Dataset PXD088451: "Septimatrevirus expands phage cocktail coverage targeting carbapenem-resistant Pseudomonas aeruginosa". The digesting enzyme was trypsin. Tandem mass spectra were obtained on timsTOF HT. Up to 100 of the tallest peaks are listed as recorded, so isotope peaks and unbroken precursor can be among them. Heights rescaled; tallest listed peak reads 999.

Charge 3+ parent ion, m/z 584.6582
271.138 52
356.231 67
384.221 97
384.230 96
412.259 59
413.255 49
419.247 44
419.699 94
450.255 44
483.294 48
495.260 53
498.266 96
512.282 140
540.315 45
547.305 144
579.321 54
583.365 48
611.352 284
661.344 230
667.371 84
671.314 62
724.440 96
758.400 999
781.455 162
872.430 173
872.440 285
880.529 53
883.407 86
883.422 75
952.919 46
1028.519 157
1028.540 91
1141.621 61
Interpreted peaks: 419.247 y3+; 547.305 y4+; 661.344 y5+; 758.400 y6+; 872.440 y7+; 1028.540 y9+; 1141.621 y10+; 384.221 b5+; 512.282 b6+; 611.352 b7+; 724.440 b8+; 781.455 b9+; 880.529 b10+; 495.260 b6-NH3+; 356.231 a5+; 412.259 internal IAQV
Candidate: AGAIAQVIGVNPNQIMR - 99%
Mods: none
Chemical formula: C75H130N24O22S
Precursor error: +0.9 ppm
Explained intensity: 69%
Cleavages seen: 10 of 16